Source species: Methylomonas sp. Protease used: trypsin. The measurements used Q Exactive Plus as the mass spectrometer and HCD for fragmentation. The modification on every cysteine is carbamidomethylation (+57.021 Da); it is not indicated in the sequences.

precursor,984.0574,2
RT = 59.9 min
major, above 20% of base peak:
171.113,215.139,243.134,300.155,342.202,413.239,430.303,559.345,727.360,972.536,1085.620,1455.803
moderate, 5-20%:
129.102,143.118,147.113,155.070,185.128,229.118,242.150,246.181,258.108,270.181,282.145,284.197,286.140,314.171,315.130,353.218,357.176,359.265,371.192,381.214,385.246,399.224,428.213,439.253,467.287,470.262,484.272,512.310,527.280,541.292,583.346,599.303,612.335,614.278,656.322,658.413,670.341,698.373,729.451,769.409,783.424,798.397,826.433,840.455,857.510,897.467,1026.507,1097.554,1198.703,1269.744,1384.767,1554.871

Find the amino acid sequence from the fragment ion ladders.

The neutral mass is 1966.100 Da for the 2+ precursor at m/z 984.0574.

Stepping through the y ions from the C-terminus, beginning from water plus a proton (19.018):
y1 147.113: +128.095 = K
y2 246.181: +99.068 = V
y3 359.265: +113.084 = L/I
y4 430.303: +71.038 = A
y5 559.345: +129.042 = E
y6 658.413: +99.068 = V
y7 729.451: +71.038 = A
y8 857.510: +128.059 = Q
y9 972.536: +115.026 = D
y10 1085.620: +113.084 = L/I
y11 1198.703: +113.083 = L/I
y12 1269.744: +71.041 = A
y13 1384.767: +115.023 = D
y14 1455.803: +71.036 = A
y15 1554.871: +99.068 = V
Gap between the last y ion and the whole peptide (MH+): 412.24 = a gap that this step does not resolve

Take a proton (1.007) as the start and read the b series from the N-terminus:
b2 243.134: +242.127 = a gap consistent with E + L/I, or K + N
b3 342.202: +99.068 = V
b4 413.239: +71.037 = A
b5 512.310: +99.071 = V
b6 583.346: +71.036 = A
b7 698.373: +115.027 = D
b8 769.409: +71.036 = A

These steps get as far as [242.127]VAVADALLDQAVEALVK, leaving the gaps open. Each L may be isoleucine.

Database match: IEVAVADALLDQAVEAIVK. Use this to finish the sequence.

- IE: calculated 242.127, observed 242.127
The whole peptide comes to 1966.099 Da, against 1966.100 measured.

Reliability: very high, 99%
Peak identities: {"b2": 243.134, "b3": 342.202, "b4": 413.239, "int EVA": 300.155, "y10": 1085.620, "y14": 1455.803, "y9": 972.536, "a2": 215.139, "int VA": 171.113, "y4": 430.303, "y5": 559.345, "int EVAV": 399.224, "y2": 246.181, "int ADAL": 371.192, "y13": 1384.767, "y11": 1198.703, "int LLDQ": 470.262, "int EAI": 314.171, "int LDQ": 357.176, "int VAV": 270.181, "b8": 769.409, "y8": 857.510, "y12": 1269.744, "a4": 385.246, "int LDQA": 428.213, "y7": 729.451, "y6": 658.413, "b5": 512.310, "y1": 147.113, "int AIV": 284.197, "int AL": 185.128, "y3": 359.265, "y15": 1554.871, "int EVA-H2O": 282.145, "int EV": 229.118, "b7": 698.373, "b6": 583.346, "int VA-CO": 143.118, "int DQA": 315.130, "int AVA": 242.150, "int VAD": 286.140, "int ADA": 258.108, "y1-H2O": 129.102}